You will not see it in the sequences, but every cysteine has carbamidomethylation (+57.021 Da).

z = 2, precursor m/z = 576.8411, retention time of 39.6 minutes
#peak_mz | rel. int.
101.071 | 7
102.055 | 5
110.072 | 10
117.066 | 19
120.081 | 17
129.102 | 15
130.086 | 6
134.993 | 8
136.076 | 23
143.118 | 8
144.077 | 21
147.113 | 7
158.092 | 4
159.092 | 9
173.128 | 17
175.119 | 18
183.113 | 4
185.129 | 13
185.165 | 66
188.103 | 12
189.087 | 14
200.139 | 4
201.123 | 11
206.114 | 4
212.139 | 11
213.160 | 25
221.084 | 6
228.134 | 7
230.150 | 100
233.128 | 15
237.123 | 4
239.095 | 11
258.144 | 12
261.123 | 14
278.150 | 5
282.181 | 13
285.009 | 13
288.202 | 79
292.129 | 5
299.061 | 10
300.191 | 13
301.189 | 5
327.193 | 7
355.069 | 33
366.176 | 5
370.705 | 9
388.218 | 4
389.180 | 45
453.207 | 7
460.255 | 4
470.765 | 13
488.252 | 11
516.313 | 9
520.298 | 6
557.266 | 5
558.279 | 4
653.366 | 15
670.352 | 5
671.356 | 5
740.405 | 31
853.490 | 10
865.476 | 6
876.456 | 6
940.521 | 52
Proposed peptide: LVSLSHLDLR
Estimated confidence: confident
Molecular formula: C51H89N15O15; Monoisotopic mass: 1151.6663 Da; Precursor error: +1.2 ppm; Share of listed intensity explained: 45%; Bonds covered: 8 of 9; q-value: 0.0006; Precursor neutral mass: 1151.668 Da
Ion assignments: y1+ +R = 175.119, y2+ +L = 288.202, y4+ +LD = 516.313, y5+ +H = 653.366, y5++ = 327.193, y6+ +S = 740.405, y6++ = 370.705, y7+ +L = 853.490, y8+ +S = 940.521, y8++ = 470.765, y9++ +V = 520.298, b2+ +LV = 213.160, b3+ +S = 300.191, b8+ = 865.476, y1-NH3+ = 158.092, b3-H2O+ = 282.181, a2+ = 185.165, internal SL-CO = 173.128, internal SL-H2O = 183.113, internal SL = 201.123, internal HLD = 366.176, internal SHLD = 453.207, Imm-H = 110.072

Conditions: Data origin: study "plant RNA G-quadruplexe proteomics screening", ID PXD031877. Material from Arabidopsis thaliana was analysed. Conditions of this sample: material: 7-day-old seedling lysate. Enzymatic digestion was performed using trypsin. Spectra from Q Exactive HF-X.